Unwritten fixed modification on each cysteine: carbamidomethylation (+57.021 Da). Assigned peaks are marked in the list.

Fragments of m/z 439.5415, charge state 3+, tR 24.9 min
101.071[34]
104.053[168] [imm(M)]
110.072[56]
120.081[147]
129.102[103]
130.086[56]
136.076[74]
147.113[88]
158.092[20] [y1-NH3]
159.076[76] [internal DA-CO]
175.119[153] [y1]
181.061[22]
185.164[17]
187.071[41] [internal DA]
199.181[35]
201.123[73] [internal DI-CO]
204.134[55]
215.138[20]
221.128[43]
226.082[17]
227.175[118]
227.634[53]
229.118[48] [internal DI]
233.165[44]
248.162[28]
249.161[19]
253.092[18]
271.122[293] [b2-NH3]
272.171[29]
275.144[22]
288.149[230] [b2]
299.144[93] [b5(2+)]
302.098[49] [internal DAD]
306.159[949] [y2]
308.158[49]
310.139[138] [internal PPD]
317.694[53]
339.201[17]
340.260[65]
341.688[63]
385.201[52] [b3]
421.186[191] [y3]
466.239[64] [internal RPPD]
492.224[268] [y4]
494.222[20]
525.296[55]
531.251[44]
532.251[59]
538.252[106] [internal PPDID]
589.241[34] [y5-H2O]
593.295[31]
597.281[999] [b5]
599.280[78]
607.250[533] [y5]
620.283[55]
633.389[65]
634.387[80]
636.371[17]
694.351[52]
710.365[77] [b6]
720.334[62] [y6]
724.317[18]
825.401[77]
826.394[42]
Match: MRPPDIDADMR, probability 0.99
Mods: none
Monoisotopic mass: 1315.6013 Da
Precursor error: +1.0 ppm
Cleavages seen: 8 of 10
Precursor neutral mass: 1315.603 Da
Stretches of unproven order: M1-R2, P4-D5

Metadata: Experimental condition: material: salivary glands (mature females); extract: soluble protein, trypsin digest. The protein sample was treated with trypsin for digestion. Instrument for these spectra: Q Exactive Plus.